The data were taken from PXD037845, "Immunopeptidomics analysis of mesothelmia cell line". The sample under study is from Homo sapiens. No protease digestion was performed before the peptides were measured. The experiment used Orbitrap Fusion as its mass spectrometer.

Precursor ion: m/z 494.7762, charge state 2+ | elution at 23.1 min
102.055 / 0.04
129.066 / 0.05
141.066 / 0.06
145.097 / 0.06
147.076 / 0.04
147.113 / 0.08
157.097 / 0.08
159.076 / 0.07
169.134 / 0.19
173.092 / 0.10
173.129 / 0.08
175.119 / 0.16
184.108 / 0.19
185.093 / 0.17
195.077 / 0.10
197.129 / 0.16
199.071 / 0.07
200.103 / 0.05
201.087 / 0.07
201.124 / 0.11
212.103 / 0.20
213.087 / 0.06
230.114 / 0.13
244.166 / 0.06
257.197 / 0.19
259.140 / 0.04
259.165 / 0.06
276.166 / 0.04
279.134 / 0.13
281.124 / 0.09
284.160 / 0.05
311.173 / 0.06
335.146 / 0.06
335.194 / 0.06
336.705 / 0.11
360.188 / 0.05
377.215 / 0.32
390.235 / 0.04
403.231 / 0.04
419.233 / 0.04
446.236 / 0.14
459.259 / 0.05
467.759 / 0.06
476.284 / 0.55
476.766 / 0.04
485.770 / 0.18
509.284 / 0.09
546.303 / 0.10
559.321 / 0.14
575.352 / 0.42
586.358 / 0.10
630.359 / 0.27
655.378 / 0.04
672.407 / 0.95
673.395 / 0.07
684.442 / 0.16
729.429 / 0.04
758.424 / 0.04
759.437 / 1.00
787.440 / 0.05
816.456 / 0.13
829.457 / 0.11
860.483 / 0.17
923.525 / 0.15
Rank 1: QTSPVVTTR
Confidence in the match: very high, 99%
Other contenders: none in contention
Chemical formula: C41H73N13O15
Monoisotopic mass: 987.5349 Da
Precursor mass error: +3.0 ppm
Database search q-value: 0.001
Protein: Phosphatidylinositol phosphatase PTPRQ (PTPRQ, Q9UMZ3)
Protein positions: 551-559
Neutral mass: 987.538 Da
Ion assignments:
- y1, 175.12
- y2, 276.17
- y3, 377.22
- y4, 476.28
- y5, 575.35
- y6, 672.41
- y6^2, 336.71
- y7, 759.44
- y8, 860.48
- b2, 230.11
- y2-NH3, 259.14
- y3-NH3, 360.19
- y4-NH3, 459.26
- y6-NH3, 655.38
- b2-H2O, 212.10
- b2-NH3, 213.09
- parent-H2O^2, 485.77
- internal-SP-CO, 157.10
- internal-PV-CO, 169.13
- internal-VT-CO, 173.13
- internal-SP, 185.09
- internal-PV, 197.13
- internal-VT, 201.12
- internal-SPV, 284.16